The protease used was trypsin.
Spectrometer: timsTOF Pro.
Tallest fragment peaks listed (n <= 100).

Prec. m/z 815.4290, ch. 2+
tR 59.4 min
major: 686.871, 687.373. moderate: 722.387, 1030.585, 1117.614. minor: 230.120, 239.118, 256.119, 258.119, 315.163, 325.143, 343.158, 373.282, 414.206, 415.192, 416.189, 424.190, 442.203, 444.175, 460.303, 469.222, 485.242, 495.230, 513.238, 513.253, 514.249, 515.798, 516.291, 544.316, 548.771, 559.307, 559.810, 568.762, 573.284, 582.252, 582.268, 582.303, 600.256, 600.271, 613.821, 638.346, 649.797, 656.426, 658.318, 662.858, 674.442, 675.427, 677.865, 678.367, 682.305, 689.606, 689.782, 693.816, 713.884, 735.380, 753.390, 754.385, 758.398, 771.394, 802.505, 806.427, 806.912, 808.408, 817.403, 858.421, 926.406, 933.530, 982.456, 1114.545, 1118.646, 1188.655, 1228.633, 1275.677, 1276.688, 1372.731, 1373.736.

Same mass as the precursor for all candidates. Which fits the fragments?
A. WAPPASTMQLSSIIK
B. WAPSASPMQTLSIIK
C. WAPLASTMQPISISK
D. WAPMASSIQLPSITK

B
b and y ions matched: 7 for A, 17 for B, 7 for C and 6 for D.

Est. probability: 99%
Ion assignments: 687.373 (y13++ 13C), 686.871 (y13++), 1030.585 (y9), 1117.614 (y10), 722.387 (y14++), 678.367 (y13-NH3++), 677.865 (y13-H2O++), 343.158 (int. PSAS), 1188.655 (y11), 513.238 (b5), 806.912 (parent-NH3++), 1373.736 (y13 13C), 1372.731 (y13), 258.119 (b2), 460.303 (y4), 495.230 (b5-H2O), 600.271 (b6), 1276.688 (y12 13C), 442.203 (b4), 806.427 (parent-H2O++), 933.530 (y8), 582.268 (b6-H2O), 485.242 (a5), 1275.677 (y12), 559.810 (y10++ 13C), 658.318 (int. PMQTLS), 674.442 (y6), 656.426 (y6-H2O), 638.346 (y12++), 515.798 (y9++), 713.884 (y14-NH3++), 802.505 (y7), 414.206 (a4), 559.307 (y10++), 373.282 (y3), 424.190 (b4-H2O)